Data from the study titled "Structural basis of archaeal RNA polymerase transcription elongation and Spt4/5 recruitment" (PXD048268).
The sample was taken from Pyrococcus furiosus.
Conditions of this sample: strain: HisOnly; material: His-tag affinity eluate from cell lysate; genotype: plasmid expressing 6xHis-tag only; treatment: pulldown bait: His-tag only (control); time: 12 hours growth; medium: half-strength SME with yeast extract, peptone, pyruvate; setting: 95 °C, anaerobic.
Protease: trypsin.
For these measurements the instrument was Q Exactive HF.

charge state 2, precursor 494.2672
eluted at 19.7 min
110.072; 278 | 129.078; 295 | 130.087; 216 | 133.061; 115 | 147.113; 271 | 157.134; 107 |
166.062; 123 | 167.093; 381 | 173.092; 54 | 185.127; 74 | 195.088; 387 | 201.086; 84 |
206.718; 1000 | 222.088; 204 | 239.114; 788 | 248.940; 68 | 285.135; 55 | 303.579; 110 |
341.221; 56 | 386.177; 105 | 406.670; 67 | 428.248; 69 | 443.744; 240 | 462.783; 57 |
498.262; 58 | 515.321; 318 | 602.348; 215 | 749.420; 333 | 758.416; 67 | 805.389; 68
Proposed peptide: THFSPTGIK, probability 0.99
PTMs: none | Theoretical neutral mass: 986.5185 Da | Precursor mass error: +1.3 ppm | Cleavages seen: 5 of 8 | Protein match: tRNA (guanine(26)-N(2))-dimethyltransferase (trm1, P81554) | Organism: Pyrococcus furiosus | Measured neutral mass: 986.520 Da | Order taken from the database: P5-I8
Fragment ions: 110.072 imm. H, 130.087 y1-NH3, 147.113 y1, 239.114 b2, 285.135 int(HF), 386.177 b3, 443.744 y8++, 515.321 y5, 602.348 y6, 749.420 y7